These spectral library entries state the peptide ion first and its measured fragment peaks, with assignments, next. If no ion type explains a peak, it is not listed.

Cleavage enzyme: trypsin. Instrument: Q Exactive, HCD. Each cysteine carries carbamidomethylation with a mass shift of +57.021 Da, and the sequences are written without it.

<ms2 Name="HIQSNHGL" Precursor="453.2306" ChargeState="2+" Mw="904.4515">
<mz>84.045 86.097 101.071 110.071 189.122 223.154 251.149 326.181 350.661 359.172 361.198 379.171 387.685 444.719 527.253 552.289 562.270 580.279 637.300 638.293 655.308 768.396</mz>
<abundance>8 36 8 100 3 35 26 10 3 25 3 3 17 14 3 4 6 14 6 10 8 11</abundance>
<label>"imm(Q-NH3)" "imm(L/I)" "imm(Q)" "imm(H)" "y2" "a2" "b2" "y3" "b6-NH3^2" "b6^2" "b3-H2O" "b7-NH3^2" "b7^2" "prec-NH3^2" "y5" "a5" "b5-H2O" "b5" "y6-H2O" "y6-NH3" "y6" "y7"</label>
</ms2>
Est. probability: 95%

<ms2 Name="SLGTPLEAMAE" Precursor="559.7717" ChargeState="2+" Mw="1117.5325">
<mz>84.045 86.097 102.055 104.053 130.049 148.060 159.076 173.128 175.089 183.149 201.087 201.122 203.084 211.143 219.097 240.133 258.145 340.184 411.223 680.355 751.399 882.427</mz>
<abundance>16 100 15 23 16 59 8 35 6 7 7 22 9 7 52 22 6 18 20 5 11 7</abundance>
<label>"imm(E-H2O)" "imm(L/I)" "imm(E)" "imm(M)" "y1-H2O" "y1" "internal GT" "a2" "internal AM-CO" "internal PL-CO" "y2-H2O" "b2" "internal AM" "internal PL" "y2" "b3-H2O" "b3" "internal PLE" "internal PLEA" "b7-H2O" "b8-H2O" "b9-H2O"</label>
</ms2>
Est. probability: 99%

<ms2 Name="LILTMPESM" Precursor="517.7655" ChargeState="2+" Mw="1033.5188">
<mz>84.045 86.097 104.053 150.058 199.179 227.174 237.089 314.133 423.293 441.309 445.173 459.260 463.183 554.335 572.344</mz>
<abundance>4 100 21 58 43 31 42 9 15 10 18 5 36 11 8</abundance>
<label>"imm(E-H2O)" "imm(L/I)" "imm(M)" "y1" "a2" "b2" "y2" "internal PES" "b4-H2O" "b4" "y4-H2O" "internal ILTM" "y4" "b5-H2O" "b5"</label>
</ms2>
Est. probability: 99%

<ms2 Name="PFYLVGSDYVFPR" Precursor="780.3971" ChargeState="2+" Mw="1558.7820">
<mz>120.081 136.075 175.118 217.133 245.127 249.159 255.144 272.171 277.153 283.142 311.138 376.221 380.197 402.211 408.190 419.238 424.222 493.279 507.259 518.307 521.273 592.346 620.342 677.359 681.368 796.394 879.421 883.426 922.437 940.448 1039.515 1152.599 1315.662 1462.728</mz>
<abundance>7 8 2 55 72 5 3 11 7 3 5 1 2 2 79 9 3 16 2 3 36 5 9 2 21 6 2 14 2 100 65 34 39 8</abundance>
<label>"imm(F)" "imm(Y)" "y1" "a2" "b2" "internal YL-CO" "y2-NH3" "y2" "internal YL" "internal FY-CO" "internal FY" "internal YLV" "a3" "y3-NH3" "b3" "y3" "internal FYL" "a4" "internal YVFP" "y4" "b4" "a5" "b5" "b6" "y5" "y6" "b8" "y7" "y8-H2O" "y8" "y9" "y10" "y11" "y12"</label>
</ms2>
Est. probability: 99%